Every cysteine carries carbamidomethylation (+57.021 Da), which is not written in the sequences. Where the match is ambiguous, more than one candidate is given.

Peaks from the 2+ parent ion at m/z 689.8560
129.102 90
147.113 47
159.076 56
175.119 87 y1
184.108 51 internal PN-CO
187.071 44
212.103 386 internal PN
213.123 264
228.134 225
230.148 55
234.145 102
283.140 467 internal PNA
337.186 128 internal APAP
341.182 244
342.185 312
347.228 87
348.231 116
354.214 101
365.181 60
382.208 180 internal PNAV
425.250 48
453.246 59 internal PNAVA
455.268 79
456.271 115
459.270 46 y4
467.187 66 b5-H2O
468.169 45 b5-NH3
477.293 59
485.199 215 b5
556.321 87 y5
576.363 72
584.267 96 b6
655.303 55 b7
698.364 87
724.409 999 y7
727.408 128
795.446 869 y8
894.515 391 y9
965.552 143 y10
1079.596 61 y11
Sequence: SDPNAVAPAPQGVR, near certain
Chemical formula: C58H95N19O20 | Precursor error: -1.9 ppm | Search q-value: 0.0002 | From protein: Proline/serine-rich coiled-coil protein 1 (PSRC1, Q6PGN9) | Protein's organism: Homo sapiens | Measured neutral mass: 1377.697 Da | Residues the ladder does not order: S1-P3, P8-A9, Q11-V13

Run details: Organism(s): Homo sapiens. Recorded for this sample: strain: HEK293T; material: cells; genotype: overexpression of Flag-CaMKK2; treatment: pull-down with bait Flag-CaMKK2; extract: anti-Flag immunoprecipitate. Digestion of the proteins employed trypsin. Acquisition: HCD on Q Exactive.